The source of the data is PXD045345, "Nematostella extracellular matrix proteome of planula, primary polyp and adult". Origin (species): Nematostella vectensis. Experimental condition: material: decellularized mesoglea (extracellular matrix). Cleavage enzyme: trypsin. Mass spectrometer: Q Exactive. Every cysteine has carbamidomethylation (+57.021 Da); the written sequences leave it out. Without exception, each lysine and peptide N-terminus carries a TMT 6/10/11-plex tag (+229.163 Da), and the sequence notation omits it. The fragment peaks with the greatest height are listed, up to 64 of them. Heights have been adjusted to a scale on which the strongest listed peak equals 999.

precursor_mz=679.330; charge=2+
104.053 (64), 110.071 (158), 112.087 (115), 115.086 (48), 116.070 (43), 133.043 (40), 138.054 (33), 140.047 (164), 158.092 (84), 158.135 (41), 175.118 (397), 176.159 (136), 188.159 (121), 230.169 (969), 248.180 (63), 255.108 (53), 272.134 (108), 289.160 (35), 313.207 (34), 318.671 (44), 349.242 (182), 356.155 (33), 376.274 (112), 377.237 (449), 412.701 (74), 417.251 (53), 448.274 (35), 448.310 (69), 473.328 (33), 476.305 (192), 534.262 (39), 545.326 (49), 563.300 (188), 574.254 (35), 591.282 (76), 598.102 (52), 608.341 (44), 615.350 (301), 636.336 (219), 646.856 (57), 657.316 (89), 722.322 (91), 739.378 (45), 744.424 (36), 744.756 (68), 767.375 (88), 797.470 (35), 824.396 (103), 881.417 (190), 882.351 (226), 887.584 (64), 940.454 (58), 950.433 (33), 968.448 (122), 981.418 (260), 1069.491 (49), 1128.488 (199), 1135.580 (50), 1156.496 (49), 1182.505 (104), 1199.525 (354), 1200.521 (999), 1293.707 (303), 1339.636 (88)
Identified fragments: 175.118 -> y1 | 289.160 -> y2 | 534.262 -> y5 | 591.282 -> y6 | 722.322 -> y7 | 882.351 -> y8 | 981.418 -> y9 | 377.237 -> b1 | 476.305 -> b2 | 636.336 -> b3 | 767.375 -> b4 | 824.396 -> b5 | 881.417 -> b6 | 968.448 -> b7 | 1069.491 -> b8 | 158.092 -> y1-NH3 | 272.134 -> y2-NH3 | 574.254 -> y6-NH3 | 950.433 -> b7-H2O | 349.242 -> a1 | 448.310 -> a2 | 608.341 -> a3 | 739.378 -> a4 | 940.454 -> a7 | 104.053 -> immonium M | 112.087 -> immonium R-NH3 | 133.043 -> immonium C(cam) | 230.169 -> intact tag
First choice: FVCMGGSTNR
Probability: 99%
Chemical formula: C53[13C]4H93N16[15N]O17S2; Intensity explained: 50%; Backbone bonds with an ion: 9 of 9; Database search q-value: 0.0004; Taxon: Nematostella vectensis; Measured neutral mass: 1356.645 Da